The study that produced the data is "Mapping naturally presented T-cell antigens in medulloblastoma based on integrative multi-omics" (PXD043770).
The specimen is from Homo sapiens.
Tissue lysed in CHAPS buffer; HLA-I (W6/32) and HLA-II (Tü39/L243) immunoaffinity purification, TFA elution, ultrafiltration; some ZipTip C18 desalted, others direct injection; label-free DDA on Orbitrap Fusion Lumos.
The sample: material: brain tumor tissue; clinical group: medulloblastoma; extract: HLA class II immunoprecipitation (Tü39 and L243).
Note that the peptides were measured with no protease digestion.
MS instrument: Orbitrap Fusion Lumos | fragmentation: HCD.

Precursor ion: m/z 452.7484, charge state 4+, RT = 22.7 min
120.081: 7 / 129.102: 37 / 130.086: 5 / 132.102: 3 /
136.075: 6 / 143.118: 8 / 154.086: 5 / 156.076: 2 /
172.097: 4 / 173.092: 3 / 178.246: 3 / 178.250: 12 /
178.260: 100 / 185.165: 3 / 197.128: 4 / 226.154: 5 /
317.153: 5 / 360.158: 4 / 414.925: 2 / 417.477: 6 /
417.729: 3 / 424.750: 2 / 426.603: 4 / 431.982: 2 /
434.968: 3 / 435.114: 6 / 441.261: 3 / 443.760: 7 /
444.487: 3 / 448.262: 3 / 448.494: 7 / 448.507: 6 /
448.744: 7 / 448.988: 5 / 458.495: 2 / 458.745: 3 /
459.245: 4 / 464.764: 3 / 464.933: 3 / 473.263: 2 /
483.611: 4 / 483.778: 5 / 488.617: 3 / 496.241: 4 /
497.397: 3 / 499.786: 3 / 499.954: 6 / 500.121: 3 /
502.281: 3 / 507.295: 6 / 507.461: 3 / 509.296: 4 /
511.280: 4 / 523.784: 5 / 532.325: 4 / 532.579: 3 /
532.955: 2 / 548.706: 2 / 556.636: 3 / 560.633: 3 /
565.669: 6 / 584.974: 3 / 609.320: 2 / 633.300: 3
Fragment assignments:
y4: 496.241
y5: 633.300
y5²⁺: 317.153
y8²⁺: 473.263
y9²⁺: 523.784
y14³⁺: 560.633
b2²⁺: 129.102
b8-H2O²⁺: 458.745
b8-NH3²⁺: 459.245
prec-NH3⁴⁺: 448.494
imm(F): 120.081
imm(Y): 136.075
prec-NH3⁴⁺ M+1: 448.744
Sequence: KKKDFDTALKHYDKA
Confidence in the match: highly likely
Mods: none
Theoretical neutral mass: 1806.9628 Da
Precursor mass error: +0.9 ppm
Explained intensity: 24%
Backbone bonds with an ion: 6 of 14
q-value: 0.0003
Protein match: Stress-induced-phosphoprotein 1 (STIP1, P31948)
Species: Homo sapiens
Measured neutral mass: 1806.964 Da